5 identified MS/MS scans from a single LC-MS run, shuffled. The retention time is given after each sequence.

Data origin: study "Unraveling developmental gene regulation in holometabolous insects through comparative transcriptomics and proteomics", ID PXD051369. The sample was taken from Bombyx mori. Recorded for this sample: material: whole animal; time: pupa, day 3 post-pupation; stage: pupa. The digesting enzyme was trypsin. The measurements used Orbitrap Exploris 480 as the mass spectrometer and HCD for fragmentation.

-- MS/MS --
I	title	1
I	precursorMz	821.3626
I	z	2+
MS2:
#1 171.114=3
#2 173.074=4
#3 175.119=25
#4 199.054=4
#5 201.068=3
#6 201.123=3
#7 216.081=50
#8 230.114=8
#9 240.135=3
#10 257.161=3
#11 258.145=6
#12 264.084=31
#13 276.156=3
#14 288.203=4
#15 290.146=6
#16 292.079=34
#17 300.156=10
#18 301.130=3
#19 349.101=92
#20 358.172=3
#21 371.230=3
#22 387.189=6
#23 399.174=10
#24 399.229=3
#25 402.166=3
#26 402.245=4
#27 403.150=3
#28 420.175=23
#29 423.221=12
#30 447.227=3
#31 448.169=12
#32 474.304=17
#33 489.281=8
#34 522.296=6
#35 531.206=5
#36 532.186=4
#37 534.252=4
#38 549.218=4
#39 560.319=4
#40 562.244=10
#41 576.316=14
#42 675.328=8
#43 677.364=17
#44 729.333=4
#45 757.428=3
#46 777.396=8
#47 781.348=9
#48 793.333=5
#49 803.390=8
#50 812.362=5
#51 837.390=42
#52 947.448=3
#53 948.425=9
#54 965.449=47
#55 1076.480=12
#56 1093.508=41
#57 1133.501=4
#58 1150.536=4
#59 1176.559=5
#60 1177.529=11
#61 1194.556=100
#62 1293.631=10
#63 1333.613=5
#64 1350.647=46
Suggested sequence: C(+57.02)MGVTQQC(+57.02)TSSNLR
Conf.: 99%
Interpreted peaks:
y1: 175.119
y2: 288.203
y3: 402.245
y4: 489.281
y5: 576.316
y6: 677.364
y7: 837.390
y8: 965.449
y9: 1093.508
y10: 1194.556
y11: 1293.631
y12: 1350.647
b2: 292.079
b3: 349.101
b4: 448.169
b5: 549.218
y8-H2O: 947.448
y8-NH3: 948.425
y9-NH3: 1076.480
y10-NH3: 1177.529
y12-NH3: 1333.613
b5-H2O: 531.206
a2: 264.084
a4: 420.175
parent-H2O++: 812.362
int(VT): 201.123
int(TQ): 230.114
int(GVT-H2O): 240.135
int(GVT): 258.145
int(TQQ): 358.172
RT (min): 43.1

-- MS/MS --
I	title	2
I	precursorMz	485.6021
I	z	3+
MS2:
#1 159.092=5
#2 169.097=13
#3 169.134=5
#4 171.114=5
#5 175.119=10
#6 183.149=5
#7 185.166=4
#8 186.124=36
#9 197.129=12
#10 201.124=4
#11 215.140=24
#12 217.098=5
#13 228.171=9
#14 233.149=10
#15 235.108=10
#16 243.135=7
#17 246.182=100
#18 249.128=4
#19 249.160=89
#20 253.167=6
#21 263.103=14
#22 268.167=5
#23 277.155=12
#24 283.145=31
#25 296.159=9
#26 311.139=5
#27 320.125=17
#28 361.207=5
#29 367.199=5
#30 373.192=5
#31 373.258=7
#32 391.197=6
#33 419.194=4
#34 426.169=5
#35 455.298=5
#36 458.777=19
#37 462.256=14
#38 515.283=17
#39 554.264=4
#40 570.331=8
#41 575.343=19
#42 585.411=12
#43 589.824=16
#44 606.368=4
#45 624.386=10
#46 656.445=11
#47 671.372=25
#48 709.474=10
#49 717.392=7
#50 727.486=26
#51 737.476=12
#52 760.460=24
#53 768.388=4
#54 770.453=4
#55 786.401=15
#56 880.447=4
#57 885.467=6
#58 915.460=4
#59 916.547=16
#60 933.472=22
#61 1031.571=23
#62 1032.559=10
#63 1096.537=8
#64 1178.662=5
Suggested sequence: LYFDGVK(+57.02)ITDVK
Conf.: 90%
Interpreted peaks:
y2: 246.182
y3: 361.207
y4: 462.256
y5: 575.343
y6: 760.460
y8: 916.547
y8++: 458.777
y9: 1031.571
y10++: 589.824
b2: 277.155
b7: 880.447
y2-H2O: 228.171
a2: 249.160
int(IT-H2O): 197.129
int(IT): 215.140
int(FD-CO): 235.108
int(FD): 263.103
int(YF-CO): 283.145
int(YF): 311.139
int(FDG): 320.125
int(FDGV): 419.194
int(YFD): 426.169
int(GVK(+57.02)I): 455.298
int(K(+57.02)ITD): 515.283
RT (min): 83.2

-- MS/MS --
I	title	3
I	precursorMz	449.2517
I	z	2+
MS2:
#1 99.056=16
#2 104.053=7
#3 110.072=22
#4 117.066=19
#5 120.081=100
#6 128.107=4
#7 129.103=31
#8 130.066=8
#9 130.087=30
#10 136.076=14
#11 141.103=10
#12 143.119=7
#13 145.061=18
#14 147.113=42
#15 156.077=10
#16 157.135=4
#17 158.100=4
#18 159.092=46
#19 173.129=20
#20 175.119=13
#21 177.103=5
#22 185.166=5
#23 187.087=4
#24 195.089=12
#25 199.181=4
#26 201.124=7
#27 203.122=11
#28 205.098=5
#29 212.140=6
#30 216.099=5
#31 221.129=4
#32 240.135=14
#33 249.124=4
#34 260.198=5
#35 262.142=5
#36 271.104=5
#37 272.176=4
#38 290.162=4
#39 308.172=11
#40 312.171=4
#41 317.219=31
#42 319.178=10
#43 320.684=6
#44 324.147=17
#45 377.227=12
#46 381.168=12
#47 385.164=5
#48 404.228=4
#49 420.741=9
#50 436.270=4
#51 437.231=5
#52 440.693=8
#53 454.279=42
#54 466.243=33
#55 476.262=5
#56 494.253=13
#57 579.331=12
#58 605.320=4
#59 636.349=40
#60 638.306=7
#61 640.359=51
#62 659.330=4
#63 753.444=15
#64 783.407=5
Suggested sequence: GSLWHGIK
Conf.: 99%
Interpreted peaks:
y1: 147.113
y2: 260.198
y3: 317.219
y4: 454.279
y5: 640.359
y5++: 320.684
y6: 753.444
y6++: 377.227
y7++: 420.741
b2: 145.061
b6: 638.306
y1-H2O: 129.103
y1-NH3: 130.087
y4-H2O: 436.270
y5-NH3++: 312.171
b3-H2O: 240.135
a2: 117.066
int(SL-CO): 173.129
int(HG): 195.089
int(SL): 201.124
int(HGI): 308.172
int(WH): 324.147
int(WHG): 381.168
int(LWH): 437.231
int(LWHG): 494.253
immonium H: 110.072
immonium W: 159.092
RT (min): 80.1

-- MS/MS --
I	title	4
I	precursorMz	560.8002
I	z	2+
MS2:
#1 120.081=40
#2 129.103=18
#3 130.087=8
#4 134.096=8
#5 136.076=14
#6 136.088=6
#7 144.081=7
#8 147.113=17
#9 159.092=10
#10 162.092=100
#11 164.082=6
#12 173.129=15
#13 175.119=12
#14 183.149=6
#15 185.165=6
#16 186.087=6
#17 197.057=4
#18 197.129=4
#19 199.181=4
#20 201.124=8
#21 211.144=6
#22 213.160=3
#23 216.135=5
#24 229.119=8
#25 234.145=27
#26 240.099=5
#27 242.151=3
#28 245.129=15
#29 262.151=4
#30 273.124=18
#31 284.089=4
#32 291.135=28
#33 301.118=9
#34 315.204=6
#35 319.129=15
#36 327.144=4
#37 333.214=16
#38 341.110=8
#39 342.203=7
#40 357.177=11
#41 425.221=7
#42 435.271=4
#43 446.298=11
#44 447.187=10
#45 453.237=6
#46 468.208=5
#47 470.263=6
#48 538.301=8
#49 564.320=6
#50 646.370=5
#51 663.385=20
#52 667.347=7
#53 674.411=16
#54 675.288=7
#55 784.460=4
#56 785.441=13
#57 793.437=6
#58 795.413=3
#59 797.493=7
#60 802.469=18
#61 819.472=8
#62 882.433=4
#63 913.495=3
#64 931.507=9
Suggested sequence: (+42.01)-FEQIDIVSK
Conf.: 85%
Interpreted peaks:
y1: 147.113
y2: 234.145
y3: 333.214
y4: 446.298
y6: 674.411
y7: 802.469
y8: 931.507
b2: 319.129
b3: 447.187
y1-H2O: 129.103
y1-NH3: 130.087
y2-H2O: 216.135
y3-H2O: 315.204
y7-H2O: 784.460
y7-NH3: 785.441
y8-H2O: 913.495
b2-H2O: 301.118
a1: 162.092
a2: 291.135
int(IV-CO): 185.165
int(ID-CO): 201.124
int(IV): 213.160
int(ID): 229.119
int(QI): 242.151
int(IDI): 342.203
int(QID): 357.177
int(QIDI): 470.263
immonium F: 120.081
RT (min): 95.7

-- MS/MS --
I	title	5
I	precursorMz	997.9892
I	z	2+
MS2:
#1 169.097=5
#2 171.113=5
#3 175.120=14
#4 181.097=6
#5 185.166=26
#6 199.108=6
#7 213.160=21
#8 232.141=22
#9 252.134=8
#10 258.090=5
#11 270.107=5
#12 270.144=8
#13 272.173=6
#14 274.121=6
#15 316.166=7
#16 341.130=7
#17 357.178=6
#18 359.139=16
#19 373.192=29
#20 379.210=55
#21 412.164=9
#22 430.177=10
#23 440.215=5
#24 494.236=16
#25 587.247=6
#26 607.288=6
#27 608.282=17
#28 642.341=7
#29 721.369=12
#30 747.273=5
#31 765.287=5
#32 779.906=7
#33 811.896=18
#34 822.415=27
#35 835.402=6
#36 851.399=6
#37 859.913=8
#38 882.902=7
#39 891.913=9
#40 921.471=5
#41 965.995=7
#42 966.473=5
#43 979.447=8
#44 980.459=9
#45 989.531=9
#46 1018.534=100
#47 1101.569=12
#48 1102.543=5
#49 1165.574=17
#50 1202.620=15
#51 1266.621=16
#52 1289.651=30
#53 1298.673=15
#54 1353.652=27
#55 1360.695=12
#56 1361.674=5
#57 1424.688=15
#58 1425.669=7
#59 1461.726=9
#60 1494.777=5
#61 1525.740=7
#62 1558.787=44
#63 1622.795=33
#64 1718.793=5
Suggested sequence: VIC(+57.02)PTASTM(+15.99)PVTLNN(+0.98)GFR
Conf.: 99%
Interpreted peaks:
y1: 175.120
y3: 379.210
y4: 494.236
y5: 608.282
y6: 721.369
y7: 822.415
y9: 1018.534
y10: 1165.574
y11: 1266.621
y12: 1353.652
y13: 1424.688
y14: 1525.740
y15: 1622.795
y15++: 811.896
y16++: 891.913
b2: 213.160
b3: 373.192
y10-CH4SO: 1101.569
y11-CH4SO: 1202.620
y12-CH4SO: 1289.651
y13-CH4SO: 1360.695
y15-CH4SO: 1558.787
y16-CH4SO++: 859.913
y16-H2O++: 882.902
a2: 185.166
parent-CH4SO++: 965.995
int(PT-CO): 171.113
int(PT-H2O): 181.097
int(PT): 199.108
int(PTA-H2O): 252.134
int(C(+57.02)P): 258.090
int(PTA): 270.144
int(IC(+57.02)): 274.121
int(C(+57.02)PT-H2O): 341.130
int(PTAS): 357.178
int(C(+57.02)PT): 359.139
int(C(+57.02)PTA): 430.177
RT (min): 82.9